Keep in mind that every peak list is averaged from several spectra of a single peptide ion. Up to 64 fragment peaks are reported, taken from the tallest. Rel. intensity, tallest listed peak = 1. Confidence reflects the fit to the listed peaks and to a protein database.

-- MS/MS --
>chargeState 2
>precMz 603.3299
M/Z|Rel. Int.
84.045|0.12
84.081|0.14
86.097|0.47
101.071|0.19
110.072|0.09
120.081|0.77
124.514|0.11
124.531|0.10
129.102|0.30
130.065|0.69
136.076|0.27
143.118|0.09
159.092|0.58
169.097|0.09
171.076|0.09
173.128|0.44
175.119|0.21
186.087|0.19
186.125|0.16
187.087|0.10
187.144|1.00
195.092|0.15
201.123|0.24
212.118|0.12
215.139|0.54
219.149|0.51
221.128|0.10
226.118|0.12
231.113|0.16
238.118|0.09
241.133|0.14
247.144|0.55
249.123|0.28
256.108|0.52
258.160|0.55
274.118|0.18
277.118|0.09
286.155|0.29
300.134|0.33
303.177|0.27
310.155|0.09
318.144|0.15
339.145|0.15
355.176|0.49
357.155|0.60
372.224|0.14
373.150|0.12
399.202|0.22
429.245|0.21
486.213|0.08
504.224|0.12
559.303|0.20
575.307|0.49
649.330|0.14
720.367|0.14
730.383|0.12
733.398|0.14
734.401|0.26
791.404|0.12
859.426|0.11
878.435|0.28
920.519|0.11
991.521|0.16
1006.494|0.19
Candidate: TLLSAAGYGPQK [0.99]
Explained intensity: 27%
Protein: Periplasmic murein peptide-binding protein MppA (mppA, P77348)
Location: 366-377
Protein's organism: Escherichia coli
Order taken from the database: T1-L2, G7-Y8, P10-K12
What each peak is: y3 372.224 | y4 429.245 | y6 649.330 | y7 720.367 | y8 791.404 | y9 878.435 | y10 991.521 | b2 215.139 | y1-H2O 129.102 | a2 187.144 | internal-YGP 318.144 | imm Q-NH3 84.045 | imm K-NH3 84.081 | imm L/I 86.097 | imm Q 101.071 | imm Y 136.076

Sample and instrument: The analysed material came from Escherichia coli. The experiment used HCD for fragmentation.